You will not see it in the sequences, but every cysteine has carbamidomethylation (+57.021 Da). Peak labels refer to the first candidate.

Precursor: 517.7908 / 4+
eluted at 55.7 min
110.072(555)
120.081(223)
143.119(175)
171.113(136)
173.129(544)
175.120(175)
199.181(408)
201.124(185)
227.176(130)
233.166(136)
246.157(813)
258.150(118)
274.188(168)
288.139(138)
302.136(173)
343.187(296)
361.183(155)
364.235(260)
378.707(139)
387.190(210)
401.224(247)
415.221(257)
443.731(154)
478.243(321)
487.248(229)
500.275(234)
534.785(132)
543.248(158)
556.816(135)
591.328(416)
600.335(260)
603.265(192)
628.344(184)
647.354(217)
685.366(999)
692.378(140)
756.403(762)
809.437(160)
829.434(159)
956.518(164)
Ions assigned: immonium H = 110.072, IG-28 internal = 143.119, IG internal = 171.113, IS-28 internal = 173.129, y1 = 175.120, a2 = 199.181, IS internal = 201.124, b2 = 227.176, y2 = 246.157, y7^2+ = 343.187, y3 = 361.183, b3 = 364.235, y8^2+ = 378.707, b7^2+ = 415.221, b9^2+ = 500.275, b10^2+ = 556.816, b11-18^2+ = 591.328, b11^2+ = 600.335, y6 = 628.344, y7 = 685.366, b6 = 692.378, y8 = 756.403, b7 = 829.434, y10 = 956.518
Peptide call: ILHVDNHIGISIAGLT[Dehydrated]ADAR
Probability: 0.75
Could also be: ILHVDNHIGISIAGLTAD[Dehydrated]AR (0.10)
Positional isomers that this scan does not fully resolve.
Protein: Proteasome subunit alpha type-1 (PSMA1, P25786)
Species: Homo sapiens
Measured neutral mass: 2067.134 Da

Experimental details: Sample origin: Homo sapiens. Proteolysis was carried out with trypsin. MS instrument: Q Exactive | fragmentation: HCD.